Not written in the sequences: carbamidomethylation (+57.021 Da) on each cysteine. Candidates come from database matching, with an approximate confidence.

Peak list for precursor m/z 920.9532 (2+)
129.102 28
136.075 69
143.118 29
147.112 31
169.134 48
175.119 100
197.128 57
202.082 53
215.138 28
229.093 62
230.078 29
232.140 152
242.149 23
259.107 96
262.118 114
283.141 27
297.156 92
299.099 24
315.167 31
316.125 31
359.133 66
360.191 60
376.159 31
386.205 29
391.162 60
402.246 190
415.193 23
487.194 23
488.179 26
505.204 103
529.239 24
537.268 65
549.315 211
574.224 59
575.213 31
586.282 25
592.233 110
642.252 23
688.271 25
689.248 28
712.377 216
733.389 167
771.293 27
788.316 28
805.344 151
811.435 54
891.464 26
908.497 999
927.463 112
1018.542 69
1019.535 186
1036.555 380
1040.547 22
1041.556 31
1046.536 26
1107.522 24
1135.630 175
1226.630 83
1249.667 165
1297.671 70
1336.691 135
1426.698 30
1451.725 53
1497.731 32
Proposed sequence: [Acetyl]-SFNNSNVQPVYFGIGR (99%)
Modifications: acetylation on the N-terminus | Elemental formula: C83H121N23O25 | Monoisotopic mass: 1839.8904 Da | Bonds covered: 12 of 15 | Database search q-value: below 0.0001 | From protein: Ribosomal protein S9 (rps9, G9FI82) | Species: Phaeocystis antarctica | Neutral mass: 1839.892 Da | Order taken from the database: S1-N3, G13-I14
Explained peaks:
  908.497 y8
  1036.555 y9
  712.377 y6
  549.315 y5
  402.246 y4
  1019.535 y9-NH3
  1135.630 y10
  1249.667 y11
  232.140 y2
  805.344 b7
  1336.691 y12
  262.118 internal-FN
  592.233 b5
  505.204 b4
  175.119 y1
  259.107 b2-H2O
  136.075 Y immonium
  229.093 internal-NN
  391.162 b3
  360.191 internal-PVY
  574.224 b5-H2O
  197.128 internal-PV
  811.435 y7
  202.082 internal-NS
  169.134 internal-PV-CO
  376.159 internal-FNN
  575.213 b5-NH3
  316.125 internal-NNS
  689.248 b6-NH3
  788.316 b7-NH3
  891.464 y8-NH3
  488.179 b4-NH3
  688.271 b6-H2O
  487.194 b4-H2O
  415.193 internal-NSNV

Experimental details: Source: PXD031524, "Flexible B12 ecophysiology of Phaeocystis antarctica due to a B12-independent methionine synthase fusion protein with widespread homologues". Sample: Phaeocystis antarctica. For digestion, trypsin was used. Instrument used: Q Exactive.